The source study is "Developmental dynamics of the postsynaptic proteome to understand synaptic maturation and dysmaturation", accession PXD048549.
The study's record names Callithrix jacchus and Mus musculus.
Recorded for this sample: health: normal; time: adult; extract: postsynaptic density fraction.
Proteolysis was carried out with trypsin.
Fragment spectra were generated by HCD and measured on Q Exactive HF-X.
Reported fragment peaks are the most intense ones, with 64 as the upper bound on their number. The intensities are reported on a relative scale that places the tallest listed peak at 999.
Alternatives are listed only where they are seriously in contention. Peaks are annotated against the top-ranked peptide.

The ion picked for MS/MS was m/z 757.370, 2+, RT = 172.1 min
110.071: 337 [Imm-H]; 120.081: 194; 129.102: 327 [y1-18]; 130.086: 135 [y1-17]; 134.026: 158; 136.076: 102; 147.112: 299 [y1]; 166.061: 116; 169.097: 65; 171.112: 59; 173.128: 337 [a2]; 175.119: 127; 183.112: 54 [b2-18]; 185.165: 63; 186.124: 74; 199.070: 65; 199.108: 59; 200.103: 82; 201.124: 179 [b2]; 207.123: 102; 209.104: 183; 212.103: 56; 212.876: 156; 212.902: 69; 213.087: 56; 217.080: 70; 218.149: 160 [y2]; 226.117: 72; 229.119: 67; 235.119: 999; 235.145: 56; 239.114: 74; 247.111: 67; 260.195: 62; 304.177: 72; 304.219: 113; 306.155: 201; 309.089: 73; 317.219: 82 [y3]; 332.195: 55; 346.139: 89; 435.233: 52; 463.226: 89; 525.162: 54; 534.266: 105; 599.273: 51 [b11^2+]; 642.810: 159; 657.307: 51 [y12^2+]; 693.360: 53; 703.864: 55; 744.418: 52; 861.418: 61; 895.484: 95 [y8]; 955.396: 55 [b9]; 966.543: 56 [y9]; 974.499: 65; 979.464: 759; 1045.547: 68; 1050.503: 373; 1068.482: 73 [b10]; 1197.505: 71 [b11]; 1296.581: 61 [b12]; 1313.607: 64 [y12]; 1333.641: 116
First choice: SLC[Carboxymethyl]DAAHAQIEVAK (confidence 99%)
PTMs: carboxymethylation on C3 | Elemental formula: C63H104N18O23S | Intensity explained: 30% | Bond coverage: 8 of 13 | From protein: Mitochondrial import receptor subunit TOM70 (TOMM70A, U3AT82) | Position in protein: 586-599 | Measured neutral mass: 1512.725 Da | Stretches of unproven order: S1-L2, C3-A5, H7-Q9